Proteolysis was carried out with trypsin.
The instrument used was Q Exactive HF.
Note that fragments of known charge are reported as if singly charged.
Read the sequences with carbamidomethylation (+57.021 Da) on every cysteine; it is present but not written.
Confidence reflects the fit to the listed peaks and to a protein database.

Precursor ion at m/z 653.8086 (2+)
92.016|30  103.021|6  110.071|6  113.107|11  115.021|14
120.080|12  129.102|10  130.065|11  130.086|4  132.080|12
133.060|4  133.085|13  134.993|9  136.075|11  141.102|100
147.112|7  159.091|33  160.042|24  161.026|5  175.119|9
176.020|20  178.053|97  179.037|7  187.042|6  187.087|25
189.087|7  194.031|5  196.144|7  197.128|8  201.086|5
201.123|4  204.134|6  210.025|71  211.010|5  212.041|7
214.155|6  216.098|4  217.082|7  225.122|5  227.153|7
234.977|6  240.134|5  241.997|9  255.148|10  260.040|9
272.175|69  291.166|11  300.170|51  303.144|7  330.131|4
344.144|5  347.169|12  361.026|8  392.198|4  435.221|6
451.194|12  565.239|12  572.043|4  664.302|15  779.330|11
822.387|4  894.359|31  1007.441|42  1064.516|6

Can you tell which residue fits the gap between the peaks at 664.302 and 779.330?
The gap is 115.028, which matches aspartate (D), residue mass 115.027.

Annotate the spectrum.
147.112 is y1, 204.134 is y2, 291.166 is y3, 451.194 is y4, 565.239 is y5, 664.302 is y6, 779.330 is y7, 894.359 is y8, 1007.441 is y9, 300.170 is b2, 129.102 is y1-H2O, 130.086 is y1-NH3, 272.175 is a2, 330.131 is internal-DDV, 344.144 is internal-LDD, 159.091 is immonium W

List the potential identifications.
1. IWLDDVNCSGK - 99%

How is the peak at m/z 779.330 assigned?
m/z 779.330 is labelled y7, which refers to the last 7 residues (DVNCSGK), charge 1+.

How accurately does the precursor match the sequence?
By calculation the m/z is 653.8084, which means an error of +0.2 ppm.

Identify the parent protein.
CD5 antigen-like (Cd5l, Q9QWK4), residues 310 to 320.